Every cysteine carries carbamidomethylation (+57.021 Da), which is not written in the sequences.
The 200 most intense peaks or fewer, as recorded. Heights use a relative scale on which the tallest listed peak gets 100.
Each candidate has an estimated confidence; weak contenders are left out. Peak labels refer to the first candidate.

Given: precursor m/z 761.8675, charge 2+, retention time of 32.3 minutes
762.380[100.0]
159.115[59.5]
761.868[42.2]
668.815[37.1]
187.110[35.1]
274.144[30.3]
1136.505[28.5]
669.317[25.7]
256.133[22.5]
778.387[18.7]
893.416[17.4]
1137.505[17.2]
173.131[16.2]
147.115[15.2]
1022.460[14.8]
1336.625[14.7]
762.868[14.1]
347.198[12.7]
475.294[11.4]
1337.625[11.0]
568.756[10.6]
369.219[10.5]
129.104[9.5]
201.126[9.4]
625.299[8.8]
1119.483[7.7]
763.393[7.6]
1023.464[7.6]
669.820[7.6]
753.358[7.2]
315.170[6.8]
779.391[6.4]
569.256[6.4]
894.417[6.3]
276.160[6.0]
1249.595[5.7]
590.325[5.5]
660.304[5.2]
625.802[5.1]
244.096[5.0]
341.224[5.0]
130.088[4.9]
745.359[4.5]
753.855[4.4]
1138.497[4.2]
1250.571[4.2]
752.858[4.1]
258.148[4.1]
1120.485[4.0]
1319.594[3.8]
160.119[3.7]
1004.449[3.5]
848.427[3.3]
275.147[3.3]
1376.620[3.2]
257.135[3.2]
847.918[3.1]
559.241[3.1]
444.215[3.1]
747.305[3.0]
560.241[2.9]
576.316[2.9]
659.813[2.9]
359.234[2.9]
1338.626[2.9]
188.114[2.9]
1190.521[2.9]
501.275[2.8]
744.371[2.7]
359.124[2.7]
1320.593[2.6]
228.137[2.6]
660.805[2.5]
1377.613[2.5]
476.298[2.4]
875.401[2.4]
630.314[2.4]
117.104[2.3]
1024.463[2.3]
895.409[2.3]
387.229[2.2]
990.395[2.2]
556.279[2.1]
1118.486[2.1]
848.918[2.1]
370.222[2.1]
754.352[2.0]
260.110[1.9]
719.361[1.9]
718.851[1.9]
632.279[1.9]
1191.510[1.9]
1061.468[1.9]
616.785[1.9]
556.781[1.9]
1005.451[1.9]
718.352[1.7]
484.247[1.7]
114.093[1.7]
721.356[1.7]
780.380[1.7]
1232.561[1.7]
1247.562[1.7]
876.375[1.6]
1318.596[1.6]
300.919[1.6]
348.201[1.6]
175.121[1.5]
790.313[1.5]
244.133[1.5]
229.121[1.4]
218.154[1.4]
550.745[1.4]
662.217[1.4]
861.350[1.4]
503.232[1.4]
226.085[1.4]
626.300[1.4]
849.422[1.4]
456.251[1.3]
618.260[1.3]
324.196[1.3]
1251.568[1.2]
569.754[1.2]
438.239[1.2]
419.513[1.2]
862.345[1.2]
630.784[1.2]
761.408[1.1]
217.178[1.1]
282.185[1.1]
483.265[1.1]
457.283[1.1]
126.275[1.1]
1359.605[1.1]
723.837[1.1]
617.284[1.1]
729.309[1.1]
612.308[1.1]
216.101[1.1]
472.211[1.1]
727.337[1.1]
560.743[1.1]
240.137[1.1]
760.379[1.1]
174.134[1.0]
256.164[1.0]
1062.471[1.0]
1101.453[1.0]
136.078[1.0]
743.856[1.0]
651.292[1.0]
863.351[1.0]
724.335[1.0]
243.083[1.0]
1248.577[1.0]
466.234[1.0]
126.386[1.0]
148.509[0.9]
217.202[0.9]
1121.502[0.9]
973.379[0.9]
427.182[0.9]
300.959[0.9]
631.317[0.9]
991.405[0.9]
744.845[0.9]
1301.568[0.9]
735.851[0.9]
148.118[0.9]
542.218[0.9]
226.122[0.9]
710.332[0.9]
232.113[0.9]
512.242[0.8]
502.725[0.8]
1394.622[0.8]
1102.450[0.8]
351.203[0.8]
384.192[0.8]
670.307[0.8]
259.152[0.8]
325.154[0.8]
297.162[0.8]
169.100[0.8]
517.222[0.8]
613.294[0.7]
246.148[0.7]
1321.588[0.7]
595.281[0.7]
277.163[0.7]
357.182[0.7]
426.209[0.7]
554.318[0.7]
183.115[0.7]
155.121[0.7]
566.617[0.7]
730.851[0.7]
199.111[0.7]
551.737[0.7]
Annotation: 129.104 (y1-H2O), 130.088 (y1-NH3), 147.115 (y1), 148.118 (y1 13C), 159.115 (a2), 160.119 (a2 13C), 169.100 (b2-H2O), 173.131 (internal SL-CO), 174.134 (internal SL-CO 13C), 183.115 (internal SL-H2O), 187.110 (b2), 188.114 (b2 13C), 201.126 (internal SL), 216.101 (internal NE-CO), 226.085 (internal NE-H2O), 228.137 (internal LN), 244.096 (internal NE), 244.133 (internal DK), 246.148 (a3), 256.133 (b3-H2O), 257.135 (b3-H2O 13C), 258.148 (y2-H2O), 259.152 (y2-H2O 13C), 274.144 (b3), 275.147 (b3 13C), 276.160 (y2), 277.163 (y2 13C), 297.162 (internal SLN-H2O), 315.170 (internal SLN), 347.198 (y3), 348.201 (y3 13C), 357.182 (internal LNE), 359.124 (internal NED), 359.234 (a4), 369.219 (b4-H2O), 370.222 (b4-H2O 13C), 387.229 (b4), 444.215 (internal SLNE), 457.283 (y4-H2O), 472.211 (internal LNED), 475.294 (y4), 476.298 (y4 13C), 483.265 (b5-H2O), 484.247 (b5-NH3), 501.275 (b5), 502.725 (y9-H2O++), 568.756 (y10++), 569.256 (y10++ 13C), 569.754 (y10++ 13C2), 590.325 (y5), 612.308 (b6-H2O), 613.294 (b6-NH3), 616.785 (y11-NH3++), 617.284 (y11-NH3++ 13C), 625.299 (y11++), 625.802 (y11++ 13C), 626.300 (y11++ 13C2), 630.314 (b6), 631.317 (b6 13C), 659.813 (y12-H2O++), 660.304 (y12-NH3++), 660.805 (y12-NH3++ 13C), 668.815 (y12++), 669.317 (y12++ 13C), 669.820 (y12++ 13C2), 718.352 (y13++), 718.851 (y13++ 13C), 727.337 (b7-H2O), 752.858 (precursor-H2O++), 753.358 (precursor-NH3++), 753.855 (precursor-NH3++ 13C), 754.352 (precursor-NH3++ 13C2), 761.868 (precursor++), 778.387 (y7), 779.391 (y7 13C), 875.401 (y8-H2O), 893.416 (y8), 894.417 (y8 13C), 1004.449 (y9-H2O), 1005.451 (y9-H2O 13C), 1022.460 (y9), 1023.464 (y9 13C), 1024.463 (y9 13C2), 1118.486 (y10-H2O), 1119.483 (y10-NH3), 1120.485 (y10-NH3 13C), 1136.505 (y10), 1137.505 (y10 13C), 1232.561 (y11-NH3), 1249.595 (y11), 1319.594 (y12-NH3), 1320.593 (y12-NH3 13C), 1321.588 (y12-NH3 13C2), 1336.625 (y12), 1337.625 (y12 13C), 1338.626 (y12 13C2), 1376.620 (b13), 1377.613 (b13 13C)
Proposed peptide: SVSLNEDGMDKAEK [99%]
Modifications: none; Formula: C61H103N17O26S; Monoisotopic mass: 1521.6981 Da; Error: +14.7 ppm; Explained intensity: 72%; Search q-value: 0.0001; Precursor neutral mass: 1521.720 Da; Residues whose order the peaks leave open: G8-M9

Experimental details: Recorded for this sample: material: bacterial cells; medium: meat simulation medium; time: exponential growth phase. The peptides come from proteins digested with trypsin. Instrument: Q Exactive HF-X, HCD.